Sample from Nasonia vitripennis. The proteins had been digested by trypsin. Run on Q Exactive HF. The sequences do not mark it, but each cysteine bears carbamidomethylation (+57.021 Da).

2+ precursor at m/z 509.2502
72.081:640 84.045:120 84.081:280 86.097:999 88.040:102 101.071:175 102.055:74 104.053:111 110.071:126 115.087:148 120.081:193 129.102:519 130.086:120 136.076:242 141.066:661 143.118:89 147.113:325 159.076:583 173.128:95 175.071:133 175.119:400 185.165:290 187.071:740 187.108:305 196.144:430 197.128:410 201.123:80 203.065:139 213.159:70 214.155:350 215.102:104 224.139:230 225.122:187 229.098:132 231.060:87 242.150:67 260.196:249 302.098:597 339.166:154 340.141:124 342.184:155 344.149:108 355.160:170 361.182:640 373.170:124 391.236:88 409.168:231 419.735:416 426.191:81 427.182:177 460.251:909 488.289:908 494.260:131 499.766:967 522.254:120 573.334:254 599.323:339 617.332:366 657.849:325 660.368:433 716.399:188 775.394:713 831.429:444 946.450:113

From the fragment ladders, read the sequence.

The neutral mass calculated from the precursor m/z 509.2502 and charge 2+ is 1016.486 Da.

In the y series, reading runs from the C-terminus and begins at water plus a proton (19.018):
y1 147.113: +128.095 = K
y2 260.196: +113.083 = L/I
y3 391.236: +131.040 = M
y4 488.289: +97.053 = P
y5 617.332: +129.043 = E
y6 716.399: +99.067 = V
y7 831.429: +115.030 = D
y8 946.450: +115.021 = D
Mass difference, last y ion to MH+: 71.04 = A

Stepping through the b ions from the N-terminus, beginning from a proton (1.007):
b 187.071: +186.064 = perhaps W, or A + D, or E + G (order unknown)
b 302.098: +115.027 = D

matched_peptide = ADDVEPMLK; calculated_mass = 1016.485 Da. These steps cannot tell L from I.

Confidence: 0.99
Fragment ions:
ion	m/z
Imm-V	72.081
Imm-E-H2O	84.045
Imm-K-NH3	84.081
Imm-L/I	86.097
Imm-D	88.040
Imm-E	102.055
Imm-M	104.053
y1-H2O	129.102
y1-NH3	130.086
y1	147.113
a2	159.076
b2	187.071
y2	260.196
b3	302.098
int PML	342.184
y3	391.236
y4	488.289
y5-H2O	599.323
y5	617.332
y6	716.399
y7	831.429
y8	946.450
Probable co-eluting peptide: QLDSIVGER (2+, m/z 508.77): y1 175.119, b2 242.150, y3 361.182, y4 460.251, y5 573.334, y6 660.368, y7 775.394